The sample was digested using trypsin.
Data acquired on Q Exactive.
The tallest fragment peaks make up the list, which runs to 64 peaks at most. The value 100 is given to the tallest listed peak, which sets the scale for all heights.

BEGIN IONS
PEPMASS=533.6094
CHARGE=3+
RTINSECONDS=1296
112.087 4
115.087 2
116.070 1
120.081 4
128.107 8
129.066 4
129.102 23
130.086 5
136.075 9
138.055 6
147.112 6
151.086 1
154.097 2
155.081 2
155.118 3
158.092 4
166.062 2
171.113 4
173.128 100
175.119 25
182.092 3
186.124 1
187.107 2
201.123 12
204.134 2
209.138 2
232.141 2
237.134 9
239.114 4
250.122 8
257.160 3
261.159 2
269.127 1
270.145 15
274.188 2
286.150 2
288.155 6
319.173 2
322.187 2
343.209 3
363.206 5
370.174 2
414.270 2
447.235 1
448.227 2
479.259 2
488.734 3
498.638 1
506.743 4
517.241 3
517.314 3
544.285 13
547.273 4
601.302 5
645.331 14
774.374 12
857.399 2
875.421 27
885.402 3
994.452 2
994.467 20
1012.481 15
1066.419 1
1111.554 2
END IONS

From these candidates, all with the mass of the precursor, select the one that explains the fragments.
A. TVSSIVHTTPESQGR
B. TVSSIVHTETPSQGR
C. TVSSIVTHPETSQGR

Answer: B

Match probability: 99%
Fragment ions: a2 at 173.128 | y8 at 875.421 | y1 at 175.119 | y9-H2O at 994.467 | b3-H2O at 270.145 | y9 at 1012.481 | y6 at 645.331 | y5 at 544.285 | y7 at 774.374 | b2 at 201.123 | int VH at 237.134 | b3 at 288.155 | y10-H2O²⁺ at 547.273 | int HT at 239.114 | y1-NH3 at 158.092 | imm. R-NH3 at 112.087 | y9²⁺ at 506.743 | int PSQG at 370.174 | int VS at 187.107 | int VH-CO at 209.138 | y2 at 232.141 | y10 at 1111.554 | y4 at 447.235